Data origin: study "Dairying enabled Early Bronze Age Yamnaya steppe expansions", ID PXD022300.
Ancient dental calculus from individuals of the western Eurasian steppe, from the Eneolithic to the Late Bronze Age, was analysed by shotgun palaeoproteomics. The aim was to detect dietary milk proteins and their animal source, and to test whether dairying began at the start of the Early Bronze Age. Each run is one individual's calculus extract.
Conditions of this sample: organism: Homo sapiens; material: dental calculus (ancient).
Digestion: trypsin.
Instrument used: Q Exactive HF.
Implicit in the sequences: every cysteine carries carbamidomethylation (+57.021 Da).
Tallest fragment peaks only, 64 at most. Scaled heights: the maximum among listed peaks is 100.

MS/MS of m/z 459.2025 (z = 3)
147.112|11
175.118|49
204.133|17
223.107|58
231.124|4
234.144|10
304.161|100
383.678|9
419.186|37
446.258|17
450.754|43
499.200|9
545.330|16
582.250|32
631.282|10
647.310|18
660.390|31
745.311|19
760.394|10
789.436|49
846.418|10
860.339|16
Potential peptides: {"SYKHN(deam)YYDER": "firm, 99%"}
Modified residues: deamidation on N5 | Elemental formula: C61H82N16O21 | Cleavages seen: 7 of 9 | Neutral mass: 1374.586 Da
Explained peaks: {"y1+": 175.118, "y2+": 304.161, "y3+": 419.186, "y4+": 582.250, "y5+": 745.311, "y6+": 860.339, "y7++": 499.200, "b5+": 631.282, "a2+": 223.107}